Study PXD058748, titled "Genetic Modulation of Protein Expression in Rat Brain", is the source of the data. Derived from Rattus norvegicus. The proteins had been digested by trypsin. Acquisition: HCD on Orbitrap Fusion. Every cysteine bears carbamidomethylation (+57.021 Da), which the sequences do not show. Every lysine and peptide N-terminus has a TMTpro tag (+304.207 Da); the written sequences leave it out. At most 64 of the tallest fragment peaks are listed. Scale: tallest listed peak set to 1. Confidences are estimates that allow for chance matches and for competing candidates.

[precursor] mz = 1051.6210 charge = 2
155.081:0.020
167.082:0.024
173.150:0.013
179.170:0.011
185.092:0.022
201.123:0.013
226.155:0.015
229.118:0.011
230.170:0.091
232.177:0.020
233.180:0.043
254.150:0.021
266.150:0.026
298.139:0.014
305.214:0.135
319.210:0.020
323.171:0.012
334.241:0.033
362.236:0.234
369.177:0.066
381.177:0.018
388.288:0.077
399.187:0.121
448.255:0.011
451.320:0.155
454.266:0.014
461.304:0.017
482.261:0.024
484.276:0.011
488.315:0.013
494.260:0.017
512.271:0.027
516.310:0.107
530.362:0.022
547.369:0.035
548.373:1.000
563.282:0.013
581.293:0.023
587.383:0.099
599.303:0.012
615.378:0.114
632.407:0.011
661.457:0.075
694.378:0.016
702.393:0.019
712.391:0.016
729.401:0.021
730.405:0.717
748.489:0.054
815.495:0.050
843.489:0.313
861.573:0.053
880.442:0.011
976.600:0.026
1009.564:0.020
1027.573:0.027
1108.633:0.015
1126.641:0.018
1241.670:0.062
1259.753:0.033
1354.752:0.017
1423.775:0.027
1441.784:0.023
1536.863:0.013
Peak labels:
ion	m/z
internal-PG	155.081
internal-PS-18	167.082
internal-PS	185.092
internal-LS	201.123
internal-DL	229.118
internal-PGV	254.150
intact tag	305.214
a1	334.241
b1	362.236
internal-PGVD	369.177
internal-PSVD	399.187
y1	451.320
internal-PGVDL	482.261
a3	488.315
internal-PSVDL	512.271
b3	516.310
y2-18	530.362
y2	548.373
a4	587.383
internal-PSVDLS	599.303
b4	615.378
y3	661.457
b5-18	712.391
b5	730.405
y4	748.489
a6	815.495
b6	843.489
y5	861.573
y6	976.600
b8-18	1009.564
b8	1027.573
b9-18	1108.633
b9	1126.641
b10	1241.670
y9	1259.753
b11	1354.752
b12-18	1423.775
b12	1441.784
b13-18	1536.863
Peptide: GPGVDLPSVDLSLPK, probability 0.99
PTMs: only the fixed ones
Error: -0.3 ppm
Explained intensity: 87%
Cleavages seen: 12 of 14
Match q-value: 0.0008
From protein: AHNAK nucleoprotein (Ahnak, A0ABK0LFP9)
Organism: Rattus norvegicus
Observed mass: 2101.227 Da
Residues the ladder does not order: P2-G3, P7-S8